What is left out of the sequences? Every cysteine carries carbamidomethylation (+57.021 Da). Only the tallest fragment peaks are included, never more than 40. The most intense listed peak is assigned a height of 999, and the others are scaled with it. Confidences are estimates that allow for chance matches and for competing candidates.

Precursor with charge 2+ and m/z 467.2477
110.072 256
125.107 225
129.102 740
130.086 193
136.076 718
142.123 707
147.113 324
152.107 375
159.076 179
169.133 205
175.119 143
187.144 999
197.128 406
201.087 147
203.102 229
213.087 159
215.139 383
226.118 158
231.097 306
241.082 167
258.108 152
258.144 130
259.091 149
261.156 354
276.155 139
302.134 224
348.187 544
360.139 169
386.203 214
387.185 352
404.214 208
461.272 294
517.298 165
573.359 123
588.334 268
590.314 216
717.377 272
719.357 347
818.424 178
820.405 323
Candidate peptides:
  LTEELSNK | 99%
Modifications: none
Chemical formula: C39H68N10O16
Share of listed intensity explained: 45%
Bonds covered: 7 of 7
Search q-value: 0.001
Ions assigned:
147.113	y1
261.156	y2
348.187	y3
461.272	y4
590.314	y5
719.357	y6
820.405	y7
215.139	b2
129.102	y1-18
130.086	y1-17
197.128	b2-18
187.144	a2
360.139	TEE internal

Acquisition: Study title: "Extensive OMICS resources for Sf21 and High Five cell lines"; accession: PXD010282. The study covers Spodoptera frugiperda and Trichoplusia ni. Recorded for this sample: strain: Sf21; material: cells; extract: tryptic peptides, high pH reversed-phase prefractionated; method: MaxQuant Andromeda peak list, HCD FTMS. The protein sample was treated with trypsin for digestion. Fragments with a clear isotope pattern were recalculated as singly charged ions.